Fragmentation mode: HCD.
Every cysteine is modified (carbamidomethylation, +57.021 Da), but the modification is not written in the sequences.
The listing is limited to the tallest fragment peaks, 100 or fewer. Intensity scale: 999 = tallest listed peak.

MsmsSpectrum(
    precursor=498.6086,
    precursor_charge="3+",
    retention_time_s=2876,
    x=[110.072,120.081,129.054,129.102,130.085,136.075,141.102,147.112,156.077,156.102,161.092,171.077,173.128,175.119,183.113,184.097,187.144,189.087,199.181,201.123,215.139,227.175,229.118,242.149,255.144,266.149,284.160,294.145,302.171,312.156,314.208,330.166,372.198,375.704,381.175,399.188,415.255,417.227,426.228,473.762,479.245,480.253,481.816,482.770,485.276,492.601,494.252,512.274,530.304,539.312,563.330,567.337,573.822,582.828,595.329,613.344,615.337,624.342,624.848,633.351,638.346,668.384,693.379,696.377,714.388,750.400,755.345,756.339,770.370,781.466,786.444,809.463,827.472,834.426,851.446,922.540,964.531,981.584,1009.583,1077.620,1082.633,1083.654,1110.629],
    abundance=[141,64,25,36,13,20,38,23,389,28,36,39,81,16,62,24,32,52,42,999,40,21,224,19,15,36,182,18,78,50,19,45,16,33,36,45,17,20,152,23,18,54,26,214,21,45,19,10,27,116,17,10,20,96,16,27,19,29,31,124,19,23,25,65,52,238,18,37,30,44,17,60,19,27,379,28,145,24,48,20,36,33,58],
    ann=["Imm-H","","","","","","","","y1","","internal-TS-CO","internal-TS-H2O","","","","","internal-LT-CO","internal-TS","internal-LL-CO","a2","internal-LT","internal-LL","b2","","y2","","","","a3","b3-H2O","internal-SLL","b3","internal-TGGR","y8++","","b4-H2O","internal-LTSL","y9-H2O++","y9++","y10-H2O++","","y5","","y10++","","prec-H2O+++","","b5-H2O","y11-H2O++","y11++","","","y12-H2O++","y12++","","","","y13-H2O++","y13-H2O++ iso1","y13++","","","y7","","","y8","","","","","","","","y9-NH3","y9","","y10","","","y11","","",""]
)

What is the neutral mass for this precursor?
(m/z − 1.00728) × 3 = 1492.804 Da.

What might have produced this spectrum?
DLTSLLTGGRPAGVH [near certain]

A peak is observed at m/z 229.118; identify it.
m/z 229.118 is assigned as b2, that is, the first 2 residues (DL), charge 1+.

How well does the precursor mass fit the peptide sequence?
That is an error of +2.8 ppm, since the calculated m/z is 498.6072.

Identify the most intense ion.
The ion observed at m/z 201.123 is a2. It represents the first 2 residues (DL), charge 1+, minus CO.